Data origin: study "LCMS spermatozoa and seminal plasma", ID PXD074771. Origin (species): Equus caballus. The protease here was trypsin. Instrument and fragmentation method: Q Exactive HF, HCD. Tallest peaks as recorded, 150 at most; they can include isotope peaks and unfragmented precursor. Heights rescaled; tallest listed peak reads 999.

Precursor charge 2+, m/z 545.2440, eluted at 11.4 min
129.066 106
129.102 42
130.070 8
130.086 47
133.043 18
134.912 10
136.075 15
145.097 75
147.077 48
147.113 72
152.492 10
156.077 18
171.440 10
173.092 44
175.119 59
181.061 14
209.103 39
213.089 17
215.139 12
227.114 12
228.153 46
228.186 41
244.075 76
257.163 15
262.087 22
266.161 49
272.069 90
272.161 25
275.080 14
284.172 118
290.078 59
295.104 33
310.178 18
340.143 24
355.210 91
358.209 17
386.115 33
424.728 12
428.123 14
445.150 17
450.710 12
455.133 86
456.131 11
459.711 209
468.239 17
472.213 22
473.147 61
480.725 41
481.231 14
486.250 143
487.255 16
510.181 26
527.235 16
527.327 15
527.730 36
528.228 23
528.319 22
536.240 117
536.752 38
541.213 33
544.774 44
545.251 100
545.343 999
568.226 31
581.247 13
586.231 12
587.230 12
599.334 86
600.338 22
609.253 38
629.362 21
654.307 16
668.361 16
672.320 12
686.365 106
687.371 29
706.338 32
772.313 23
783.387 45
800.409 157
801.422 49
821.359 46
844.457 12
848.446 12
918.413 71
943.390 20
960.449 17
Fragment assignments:
y7	800.409
y4	486.250
y2	284.172
p-H2O 2+	536.240
y6	686.365
y3	355.210
b2-H2O	272.069
y5	599.334
y1	147.113
b4-H2O	473.147
b2	290.078
y2-H2O	266.161
y1-NH3	130.086
y7-NH3	783.387
y1-H2O	129.102
y8 2+	480.725
int(AH)	209.103
b3-H2O	386.115
y6 13C	687.371
int(MAH)	340.143
a2	262.087
y8-NH3 2+	472.213
y5 13C	600.338
imm. C(cam)	133.043
y4-H2O	468.239
y8	960.449
y4 13C	487.255
y6-H2O	668.361
y8 2+ 13C	481.231
int(C(cam)N)	275.080
b5-H2O	586.231
Best match: EC(cam)NSLMAHK
Confidence in the match: 0.99
Mods: carbamidomethylation on C2
Chemical formula: C43H72N14O15S2
Monoisotopic mass: 1088.4743 Da
Share of listed intensity explained: 37%
Bond coverage: 8 of 8
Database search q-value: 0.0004
Protein match: Inactive ribonuclease-like protein 10 (RNASE10, Q70IB3)
Species: Equus caballus
Order not fixed by the main ion series: none